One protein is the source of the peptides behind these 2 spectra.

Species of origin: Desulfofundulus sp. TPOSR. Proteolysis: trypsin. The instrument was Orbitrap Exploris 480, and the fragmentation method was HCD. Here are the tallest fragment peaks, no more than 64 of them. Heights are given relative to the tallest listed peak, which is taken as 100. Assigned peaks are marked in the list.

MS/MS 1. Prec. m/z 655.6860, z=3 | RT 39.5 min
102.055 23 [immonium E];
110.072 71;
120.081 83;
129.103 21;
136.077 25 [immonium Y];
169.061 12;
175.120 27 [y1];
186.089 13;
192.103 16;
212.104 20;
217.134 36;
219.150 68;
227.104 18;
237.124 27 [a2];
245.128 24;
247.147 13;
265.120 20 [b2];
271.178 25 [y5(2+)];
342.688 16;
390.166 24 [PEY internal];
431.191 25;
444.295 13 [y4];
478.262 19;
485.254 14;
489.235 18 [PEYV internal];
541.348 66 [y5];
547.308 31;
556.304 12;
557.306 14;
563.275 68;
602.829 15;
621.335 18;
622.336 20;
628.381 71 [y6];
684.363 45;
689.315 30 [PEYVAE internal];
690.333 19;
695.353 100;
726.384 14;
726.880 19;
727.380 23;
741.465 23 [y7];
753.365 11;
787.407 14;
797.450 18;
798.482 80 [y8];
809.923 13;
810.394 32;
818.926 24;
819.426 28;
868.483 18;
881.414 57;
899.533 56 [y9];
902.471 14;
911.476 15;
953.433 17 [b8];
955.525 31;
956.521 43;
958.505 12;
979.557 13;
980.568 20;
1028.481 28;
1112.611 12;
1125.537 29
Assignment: YTPEYVAEITGISPGVIR
Probability: 0.99

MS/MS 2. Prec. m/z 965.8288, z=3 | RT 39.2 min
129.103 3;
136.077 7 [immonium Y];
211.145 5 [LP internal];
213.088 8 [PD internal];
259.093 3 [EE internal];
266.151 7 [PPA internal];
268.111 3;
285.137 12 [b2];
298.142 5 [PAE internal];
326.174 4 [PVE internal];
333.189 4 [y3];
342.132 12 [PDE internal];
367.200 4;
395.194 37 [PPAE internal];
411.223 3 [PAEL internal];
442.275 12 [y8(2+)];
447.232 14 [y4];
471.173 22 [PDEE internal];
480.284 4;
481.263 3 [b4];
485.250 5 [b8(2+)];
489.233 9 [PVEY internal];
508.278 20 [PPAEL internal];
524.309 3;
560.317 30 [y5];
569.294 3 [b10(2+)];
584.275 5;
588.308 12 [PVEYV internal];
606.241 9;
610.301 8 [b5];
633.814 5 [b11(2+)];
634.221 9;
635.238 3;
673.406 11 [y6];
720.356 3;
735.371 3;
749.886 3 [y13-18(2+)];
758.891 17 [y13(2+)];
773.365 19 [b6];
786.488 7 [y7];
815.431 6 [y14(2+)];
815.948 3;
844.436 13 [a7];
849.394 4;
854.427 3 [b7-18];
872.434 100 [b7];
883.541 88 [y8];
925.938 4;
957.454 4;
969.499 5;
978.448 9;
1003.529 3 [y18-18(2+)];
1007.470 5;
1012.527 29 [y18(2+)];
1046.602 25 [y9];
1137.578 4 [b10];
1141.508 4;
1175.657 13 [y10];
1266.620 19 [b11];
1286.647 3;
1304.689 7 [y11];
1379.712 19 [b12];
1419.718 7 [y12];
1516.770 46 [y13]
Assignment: FHPVEYVPPAELPDEEYPLILNTGR
Probability: 0.99

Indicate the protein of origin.
Formate dehydrogenase (NADP) alpha subunit (SAMN02745219_03250, A0A1M6LVE9, Desulfofundulus thermosubterraneus).

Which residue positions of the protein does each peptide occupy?
YTPEYVAEITGISPGVIR (106-123), FHPVEYVPPAELPDEEYPLILNTGR (396-420).

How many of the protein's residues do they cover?
The protein has 527 residues and they cover 43 of them (8%).